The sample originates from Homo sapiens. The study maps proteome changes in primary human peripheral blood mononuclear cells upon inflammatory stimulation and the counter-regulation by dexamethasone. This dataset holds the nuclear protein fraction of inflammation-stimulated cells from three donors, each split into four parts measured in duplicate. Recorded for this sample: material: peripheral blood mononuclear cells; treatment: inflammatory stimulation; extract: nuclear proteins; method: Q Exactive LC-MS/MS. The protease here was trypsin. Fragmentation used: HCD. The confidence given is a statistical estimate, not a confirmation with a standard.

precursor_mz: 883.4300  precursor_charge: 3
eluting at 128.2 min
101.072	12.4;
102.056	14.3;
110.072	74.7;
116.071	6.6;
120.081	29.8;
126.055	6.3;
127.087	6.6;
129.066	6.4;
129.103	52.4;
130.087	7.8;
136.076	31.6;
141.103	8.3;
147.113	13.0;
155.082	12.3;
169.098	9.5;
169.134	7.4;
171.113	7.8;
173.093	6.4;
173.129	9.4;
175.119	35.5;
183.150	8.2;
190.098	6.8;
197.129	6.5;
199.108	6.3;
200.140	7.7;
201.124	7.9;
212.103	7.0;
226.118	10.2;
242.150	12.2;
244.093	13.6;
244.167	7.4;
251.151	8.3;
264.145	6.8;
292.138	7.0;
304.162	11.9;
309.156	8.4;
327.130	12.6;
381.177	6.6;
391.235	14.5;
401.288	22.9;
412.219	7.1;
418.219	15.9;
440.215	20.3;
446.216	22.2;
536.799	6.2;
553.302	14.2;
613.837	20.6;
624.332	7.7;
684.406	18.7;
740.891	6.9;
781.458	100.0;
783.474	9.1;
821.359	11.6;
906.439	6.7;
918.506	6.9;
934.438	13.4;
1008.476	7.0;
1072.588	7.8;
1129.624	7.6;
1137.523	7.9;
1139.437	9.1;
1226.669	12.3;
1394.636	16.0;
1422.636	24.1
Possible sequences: {"(-17.03)-QADRYGFIGGSSAEPGPGHPPADLIR": "very likely, 90%"}
Molecular formula: C117H174N34O37 | Calculated monoisotopic mass: 2647.2779 Da | Precursor mass error: -3.7 ppm | Share of listed intensity explained: 61% | Backbone bonds with an ion: 10 of 25 | Protein: Carabin (TBC1D10C, Q8IV04) | Protein positions: 36-61 | Taxon: Homo sapiens | Precursor neutral mass: 2647.268 Da | Order not fixed by the main ion series: Q1-F7, G9-E14, P17-G18, P21-D23
Ion assignments: 101.072 (Q immonium) | 102.056 (E immonium) | 110.072 (H immonium) | 120.081 (F immonium) | 136.076 (Y immonium) | 141.103 (int(PA-28)) | 155.082 (a2) | 169.098 (int(PA)) | 171.113 (int(IG)) | 175.119 (y1) | 212.103 (int(GPG)) | 292.138 (int(PGH)) | 309.156 (int(PGPG)) | 381.177 (int(EPGP)) | 391.235 (y7^2) | 401.288 (y3) | 446.216 (int(PGPGH)) | 536.799 (y10^2) | 613.837 (y12^2) | 684.406 (y6) | 781.458 (y7) | 821.359 (b7) | 918.506 (y8) | 934.438 (b8) | 1072.588 (y10) | 1129.624 (y11) | 1226.669 (y12) | 1394.636 (a14) | 1422.636 (b14)